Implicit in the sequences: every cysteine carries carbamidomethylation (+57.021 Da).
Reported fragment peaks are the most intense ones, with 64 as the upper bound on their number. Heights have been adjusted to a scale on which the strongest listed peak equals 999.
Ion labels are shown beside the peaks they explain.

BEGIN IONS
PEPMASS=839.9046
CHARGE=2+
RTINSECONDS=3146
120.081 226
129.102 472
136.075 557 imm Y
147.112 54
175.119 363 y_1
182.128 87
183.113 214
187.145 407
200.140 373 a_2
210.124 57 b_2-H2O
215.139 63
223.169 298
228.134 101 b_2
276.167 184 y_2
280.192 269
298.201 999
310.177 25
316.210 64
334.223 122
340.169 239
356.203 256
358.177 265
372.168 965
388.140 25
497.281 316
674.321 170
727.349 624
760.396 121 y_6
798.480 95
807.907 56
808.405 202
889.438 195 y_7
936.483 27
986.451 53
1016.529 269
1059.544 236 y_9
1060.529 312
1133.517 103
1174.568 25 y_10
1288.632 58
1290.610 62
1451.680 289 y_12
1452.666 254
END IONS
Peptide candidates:
- QVYNDGLENQIETR - 0.99
Formula: C70H111N21O27
Monoisotopic mass: 1677.7958 Da
Bonds covered: 7 of 13
Observed mass: 1677.795 Da
Residues the ladder does not order: Q1-V2, Y3-N4, G6-L7, N9-E12

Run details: Species: Arabidopsis thaliana. Sample conditions: strain: Col-0; material: roots; treatment: naphthyl acetic acid; dose: 5 µM; time: 3 days after treatment (17 days growth); medium: 0.3x Murashige and Skoog, 1% sucrose, liquid; extract: anti-GFP co-immunoprecipitation of crosslinked microsomes. The proteins had been digested by trypsin. Data acquired on Q Exactive.